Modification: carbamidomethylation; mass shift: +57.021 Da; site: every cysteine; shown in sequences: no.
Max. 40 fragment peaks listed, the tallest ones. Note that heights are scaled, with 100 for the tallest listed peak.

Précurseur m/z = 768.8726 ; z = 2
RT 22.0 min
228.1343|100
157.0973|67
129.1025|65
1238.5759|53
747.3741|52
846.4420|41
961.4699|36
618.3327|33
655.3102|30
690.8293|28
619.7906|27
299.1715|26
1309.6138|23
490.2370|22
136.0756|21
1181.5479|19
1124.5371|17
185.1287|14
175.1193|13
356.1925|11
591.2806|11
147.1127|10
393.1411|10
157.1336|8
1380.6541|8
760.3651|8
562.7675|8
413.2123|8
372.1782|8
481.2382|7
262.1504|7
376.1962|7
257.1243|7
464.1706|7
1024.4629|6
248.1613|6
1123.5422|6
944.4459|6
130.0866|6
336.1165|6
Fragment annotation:
| m/z | ion |
|---|---|
| 175.1193 | y_1 +R |
| 262.1504 | y_2 +S |
| 376.1962 | y_3 +N |
| 490.2370 | y_4 +N |
| 618.3327 | y_5 +K |
| 747.3741 | y_6 +E |
| 846.4420 | y_7 +V |
| 961.4699 | y_8 +D |
| 481.2382 | y_8++ |
| 1124.5371 | y_9 +Y |
| 562.7675 | y_9++ |
| 1181.5479 | y_10 +G |
| 591.2806 | y_10++ |
| 1238.5759 | y_11 +G |
| 619.7906 | y_11++ |
| 1309.6138 | y_12 +A |
| 655.3102 | y_12++ |
| 1380.6541 | y_13 +A |
| 690.8293 | y_13++ |
| 157.0973 | b_1 +[+43.0058]-L |
| 228.1343 | b_2 +A |
| 299.1715 | b_3 +A |
| 356.1925 | b_4 +G |
| 413.2123 | b_5 +G |
| 944.4459 | y_8-NH3 |
| 129.1025 | a_1 |
| 760.3651 | parent-NH3++ |
| 257.1243 | internal AAGG |
| 336.1165 | internal GYD |
| 393.1411 | internal GGYD |
| 136.0756 | imm Y |
ID: [+43.0058]-LAAGGYDVEKNNSR [99%]
Mods: carbamylation on the N-terminus; Elemental formula: C63H101N21O24; Monoisotopic mass: 1535.7328 Da; Share of listed intensity explained: 92%; Protein match: Histone H1.5 (H1-5, P16401); Residues: 69-82; Species: Homo sapiens; Neutral mass: 1535.731 Da

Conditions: The sample analysed here came from Homo sapiens. Conditions of this sample: material: lung tissue; clinical group: lung squamous cell carcinoma tumor; method: label-free LC-MS/MS, Q Exactive, basic reversed-phase fractionation; fraction: bRPLC fraction 03. Fragmentation technique: HCD.